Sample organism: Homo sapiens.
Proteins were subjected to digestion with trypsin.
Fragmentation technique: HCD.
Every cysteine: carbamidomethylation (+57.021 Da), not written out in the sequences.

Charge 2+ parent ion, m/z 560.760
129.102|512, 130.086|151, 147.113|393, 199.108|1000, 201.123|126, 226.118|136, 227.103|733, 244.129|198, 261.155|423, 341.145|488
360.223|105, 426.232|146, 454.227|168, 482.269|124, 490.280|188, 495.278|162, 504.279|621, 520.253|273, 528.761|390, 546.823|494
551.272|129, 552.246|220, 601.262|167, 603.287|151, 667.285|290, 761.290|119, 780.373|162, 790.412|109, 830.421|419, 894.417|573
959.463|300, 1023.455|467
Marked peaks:
y1-H2O	129.102
y1-NH3	130.086
y1	147.113
a2	199.108
b2	227.103
y2-NH3	244.129
y2	261.155
b3	341.145
y3	360.223
a4	426.232
b4	454.227
y4	520.253
p-CH4SO^2	528.761
p-NH3^2	552.246
b5	601.262
y5-CH4SO	603.287
y5	667.285
b6	761.290
y6	780.373
y7-CH4SO	830.421
y7	894.417
y8-CH4SO	959.463
y8	1023.455
Shortlist:
1) PENIM(+15.99)CVNK: 99%
Mods: oxidation on M5
Calculated monoisotopic mass: 1119.5053 Da
Backbone bonds with an ion: 8 of 8
Measured neutral mass: 1119.505 Da
Residues whose order the peaks leave open: none